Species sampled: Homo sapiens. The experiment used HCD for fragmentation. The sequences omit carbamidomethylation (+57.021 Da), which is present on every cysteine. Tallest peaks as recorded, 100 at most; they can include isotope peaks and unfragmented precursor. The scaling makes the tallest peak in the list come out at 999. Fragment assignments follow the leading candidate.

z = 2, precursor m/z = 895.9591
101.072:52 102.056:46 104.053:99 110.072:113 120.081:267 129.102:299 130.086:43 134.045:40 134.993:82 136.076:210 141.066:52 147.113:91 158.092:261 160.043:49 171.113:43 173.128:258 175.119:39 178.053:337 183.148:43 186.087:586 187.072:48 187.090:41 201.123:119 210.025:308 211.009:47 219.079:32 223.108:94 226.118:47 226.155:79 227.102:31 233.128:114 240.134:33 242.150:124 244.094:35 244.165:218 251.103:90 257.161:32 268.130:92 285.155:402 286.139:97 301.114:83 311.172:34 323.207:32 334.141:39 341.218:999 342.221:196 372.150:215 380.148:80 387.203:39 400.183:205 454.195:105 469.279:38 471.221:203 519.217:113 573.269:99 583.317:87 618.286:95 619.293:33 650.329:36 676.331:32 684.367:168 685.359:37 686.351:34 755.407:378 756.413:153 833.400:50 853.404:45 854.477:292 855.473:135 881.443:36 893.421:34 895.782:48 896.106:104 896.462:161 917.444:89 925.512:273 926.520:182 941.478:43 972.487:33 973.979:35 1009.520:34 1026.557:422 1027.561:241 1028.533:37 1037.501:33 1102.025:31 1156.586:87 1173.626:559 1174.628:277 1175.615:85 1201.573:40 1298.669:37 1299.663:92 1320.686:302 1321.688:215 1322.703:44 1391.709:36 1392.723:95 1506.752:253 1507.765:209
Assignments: y1 +K at 147.113 | y2 +P at 244.165 | y3 +P at 341.218 | y4 +Q at 469.279 | y5 +N at 583.317 | y6 +T at 684.367 | y7 +A at 755.407 | y8 +V at 854.477 | y9 +A at 925.512 | y10 +T at 1026.557 | y11 +F at 1173.626 | y12 +F at 1320.686 | y13 +A at 1391.709 | y14 +D at 1506.752 | b2 +NA at 186.087 | b3 +V at 285.155 | b4 +D at 400.183 | b5 +A at 471.221 | b6 +F at 618.286 | y1-H2O at 129.102 | y1-NH3 at 130.086 | y2-H2O at 226.155 | y3-H2O at 323.207 | y10-NH3 at 1009.520 | y11-NH3 at 1156.586 | b3-NH3 at 268.130 | b5-NH3 at 454.195 | a2 at 158.092 | a3 at 257.161 | internal-AV at 171.113 | internal-DA at 187.072 | internal-QP at 226.118 | internal-AVA at 242.150 | internal-AVD at 286.139 | internal-DAF at 334.141 | imm(Q) at 101.072 | imm(F) at 120.081 | b2 isotope at 187.090 | y3 isotope at 342.221 | b6 isotope at 619.293 | y7 isotope at 756.413 | y8 isotope at 855.473 | y9 isotope at 926.520 | y10 isotope at 1027.561 | y11 isotope at 1174.628 | y12 isotope at 1321.688 | y14 isotope at 1507.765
Plausible peptides: {"NAVDAFFTAVATNQPPK": "99%"}
Modifications: none
Chemical formula: C81H123N21O25
Mass error: +2.1 ppm
Protein: Breast cancer anti-estrogen resistance protein 1 (BCAR1, P56945)
Taxon: Homo sapiens
Order not fixed by the main ion series: N1-A2